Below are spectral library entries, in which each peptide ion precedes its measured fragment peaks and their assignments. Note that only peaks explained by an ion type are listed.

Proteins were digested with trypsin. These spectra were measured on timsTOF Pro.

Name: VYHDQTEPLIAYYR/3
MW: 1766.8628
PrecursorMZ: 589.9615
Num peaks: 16
338.178 9 y2
476.715 20 b8-18^2
484.217 13 y3-17
485.714 32 b8^2
501.246 38 y3
572.279 41 y4
643.286 36 b5
685.364 100 y5
727.301 13 b6-17
744.332 22 b6
798.450 10 y6
856.342 12 b7-17
873.378 45 b7
895.498 82 y7
970.425 12 b8
1083.500 75 b9
Match confidence: almost certain, 99%

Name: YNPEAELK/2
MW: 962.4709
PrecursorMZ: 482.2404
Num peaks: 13
261.091 5 b2-17
343.692 5 y6^2
389.235 8 y3
427.182 43 internal PEAE
460.276 40 y4
540.264 24 internal PEAEL
571.310 14 y5-18
589.315 44 y5
668.359 4 y6-18
686.370 100 y6
687.271 5 b6-17
783.382 7 y7-17
800.415 14 y7
Match confidence: almost certain, 99%